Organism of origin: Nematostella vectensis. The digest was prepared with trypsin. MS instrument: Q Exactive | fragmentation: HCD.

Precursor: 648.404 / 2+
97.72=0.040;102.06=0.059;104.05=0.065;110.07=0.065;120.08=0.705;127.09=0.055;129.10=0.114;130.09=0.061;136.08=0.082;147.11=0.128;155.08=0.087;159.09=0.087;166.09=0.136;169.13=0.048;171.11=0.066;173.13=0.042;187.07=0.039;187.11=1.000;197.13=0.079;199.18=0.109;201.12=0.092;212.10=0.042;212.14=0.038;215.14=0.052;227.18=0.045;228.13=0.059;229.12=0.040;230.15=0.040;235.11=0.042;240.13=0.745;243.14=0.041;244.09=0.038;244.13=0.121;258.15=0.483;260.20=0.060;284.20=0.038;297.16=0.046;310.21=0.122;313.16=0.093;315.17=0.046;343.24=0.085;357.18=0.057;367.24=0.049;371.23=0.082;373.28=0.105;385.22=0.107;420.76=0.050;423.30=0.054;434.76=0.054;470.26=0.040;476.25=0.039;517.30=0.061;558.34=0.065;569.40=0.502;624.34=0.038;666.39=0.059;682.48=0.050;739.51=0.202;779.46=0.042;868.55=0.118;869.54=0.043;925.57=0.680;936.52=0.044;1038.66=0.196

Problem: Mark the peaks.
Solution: 147.11 (y1), 260.20 (y2), 373.28 (y3), 569.40 (y5), 682.48 (y6), 739.51 (y7), 868.55 (y8), 925.57 (y9), 1038.66 (y10), 258.15 (b3), 371.23 (b4), 129.10 (y1-H2O), 130.09 (y1-NH3), 240.13 (b3-H2O), 230.15 (a3), 343.24 (a4), 169.13 (internal PV-CO), 171.11 (internal IG), 173.13 (internal SI-CO), 187.07 (internal GE), 197.13 (internal PV), 199.18 (internal II-CO), 201.12 (internal SI), 227.18 (internal II), 244.09 (internal GEG), 284.20 (internal IIG), 310.21 (internal IPV), 357.18 (internal IGEG), 367.24 (internal GIPV), 423.30 (internal IPVL), 102.06 (E immonium)

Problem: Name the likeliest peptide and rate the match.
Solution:
  GSIIGEGIPVLLK	confident, 99%

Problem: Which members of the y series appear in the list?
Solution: y1, y2, y3, y5, y6, y7, y8, y9 and y10.

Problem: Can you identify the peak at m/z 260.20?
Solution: For m/z 260.20, the assignment is y2: the last 2 residues (LK), charge 1+.

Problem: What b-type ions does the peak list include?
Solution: b3 and b4.